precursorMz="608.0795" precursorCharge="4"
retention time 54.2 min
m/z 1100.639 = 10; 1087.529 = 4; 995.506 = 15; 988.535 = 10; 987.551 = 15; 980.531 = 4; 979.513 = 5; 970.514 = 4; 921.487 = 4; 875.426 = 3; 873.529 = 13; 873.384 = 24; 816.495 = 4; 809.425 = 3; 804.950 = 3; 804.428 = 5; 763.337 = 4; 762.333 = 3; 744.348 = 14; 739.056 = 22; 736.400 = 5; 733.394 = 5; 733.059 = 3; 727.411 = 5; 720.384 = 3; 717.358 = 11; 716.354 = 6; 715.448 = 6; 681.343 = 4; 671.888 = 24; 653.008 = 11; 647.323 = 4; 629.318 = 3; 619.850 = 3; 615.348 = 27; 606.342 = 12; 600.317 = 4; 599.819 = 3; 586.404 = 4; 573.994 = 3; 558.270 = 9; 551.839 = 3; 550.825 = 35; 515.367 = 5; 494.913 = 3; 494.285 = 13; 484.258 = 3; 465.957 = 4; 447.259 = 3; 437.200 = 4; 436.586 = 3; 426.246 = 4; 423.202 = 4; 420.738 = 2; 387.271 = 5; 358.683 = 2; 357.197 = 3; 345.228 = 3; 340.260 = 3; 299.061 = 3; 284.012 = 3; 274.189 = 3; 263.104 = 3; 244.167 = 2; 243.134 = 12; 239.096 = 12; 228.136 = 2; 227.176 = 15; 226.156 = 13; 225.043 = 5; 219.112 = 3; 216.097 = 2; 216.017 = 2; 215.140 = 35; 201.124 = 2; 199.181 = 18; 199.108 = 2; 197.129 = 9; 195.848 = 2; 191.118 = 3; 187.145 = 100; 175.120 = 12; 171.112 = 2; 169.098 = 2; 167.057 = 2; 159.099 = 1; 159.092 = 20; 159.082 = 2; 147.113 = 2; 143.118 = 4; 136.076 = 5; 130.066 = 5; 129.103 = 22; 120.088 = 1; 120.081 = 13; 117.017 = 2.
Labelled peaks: {"175.12": "y1 +R", "274.19": "y2 +V", "387.27": "y3 +L", "515.37": "y4 +K", "586.40": "y5 +A", "715.45": "y6 +E", "816.50": "y7 +T", "873.53": "y8 +G", "987.55": "y9 +N", "494.29": "y9(2+)", "1100.64": "y10 +L", "550.83": "y10(2+)", "615.35": "y11(2+) +E", "671.89": "y12(2+) +L", "736.40": "y13(2+) +E", "995.51": "y18(2+)", "739.06": "y20(3+) +PK", "215.14": "b2 +TL", "1087.53": "b10", "606.34": "y11-H2O(2+)", "727.41": "y13-H2O(2+)", "921.49": "y17-NH3(2+)", "197.13": "b2-H2O", "187.15": "a2", "226.16": "int PK", "228.14": "int LN", "243.13": "int EL", "357.20": "int PKM", "558.27": "int PKMSGG", "159.09": "immonium W"}
ID: TLPKMSGGWELELNGTEAKLVR
Confidence: 99%
PTMs: none
Precursor mass error: +4.3 ppm
Intensity explained: 58%
Protein: Complement component 1 Q subcomponent-binding protein, mitochondrial (C1QBP, Q07021)
Residues: 101-122
Protein's organism: Homo sapiens

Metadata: Sample from Homo sapiens. Proteolytic enzyme: trypsin. Note that fragmentation was by HCD.